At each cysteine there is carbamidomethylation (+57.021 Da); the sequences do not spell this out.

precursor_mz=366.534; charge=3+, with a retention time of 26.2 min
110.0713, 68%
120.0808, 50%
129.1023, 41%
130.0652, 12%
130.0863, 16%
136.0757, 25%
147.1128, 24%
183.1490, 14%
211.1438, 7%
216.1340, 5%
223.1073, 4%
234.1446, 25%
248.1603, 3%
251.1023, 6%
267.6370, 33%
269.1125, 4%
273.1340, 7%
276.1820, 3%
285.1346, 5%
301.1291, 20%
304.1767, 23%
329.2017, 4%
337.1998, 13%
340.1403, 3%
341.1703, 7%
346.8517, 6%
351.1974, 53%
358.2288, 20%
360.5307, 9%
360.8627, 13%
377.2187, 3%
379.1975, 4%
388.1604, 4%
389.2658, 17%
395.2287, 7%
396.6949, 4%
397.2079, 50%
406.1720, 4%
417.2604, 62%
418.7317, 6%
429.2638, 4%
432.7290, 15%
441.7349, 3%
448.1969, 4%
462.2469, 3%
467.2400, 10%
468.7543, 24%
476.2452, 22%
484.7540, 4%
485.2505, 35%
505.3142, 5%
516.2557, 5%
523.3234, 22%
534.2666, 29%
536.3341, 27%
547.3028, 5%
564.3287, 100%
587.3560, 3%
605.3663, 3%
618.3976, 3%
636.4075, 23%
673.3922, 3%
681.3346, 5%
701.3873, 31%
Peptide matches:
1) RFLFHYSK | almost certain
PTMs: none | Elemental formula: C54H76N14O11 | Calculated mass: 1096.5818 Da | Cleavages seen: 6 of 7 | Measured neutral mass: 1096.580 Da
What each peak is: imm(H) = 110.0713, imm(F) = 120.0808, y1-H2O = 129.1023, y1-NH3 = 130.0863, imm(Y) = 136.0757, y1 = 147.1128, y2-H2O = 216.1340, int. YS-CO = 223.1073, y2 = 234.1446, int. YS = 251.1023, y4^2 = 267.6370, int. HY-CO = 273.1340, a2 = 276.1820, int. FH = 285.1346, int. HY = 301.1291, b2 = 304.1767, y5^2 = 341.1703, b5^2 = 351.1974, precursor-H2O^3 = 360.5307, precursor-NH3^3 = 360.8627, y3-H2O = 379.1975, int. HYS = 388.1604, a3 = 389.2658, y3 = 397.2079, b3 = 417.2604, b6^2 = 432.7290, int. FHY = 448.1969, y7-H2O^2 = 462.2469, b7-H2O^2 = 467.2400, b7^2 = 476.2452, y4-H2O = 516.2557, y4 = 534.2666, a4 = 536.3341, b4-NH3 = 547.3028, b4 = 564.3287, a5 = 673.3922, y5 = 681.3346, b5 = 701.3873

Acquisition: Experimental condition: run type: standard. Ions fragmented via HCD. The peptides are synthetic standards.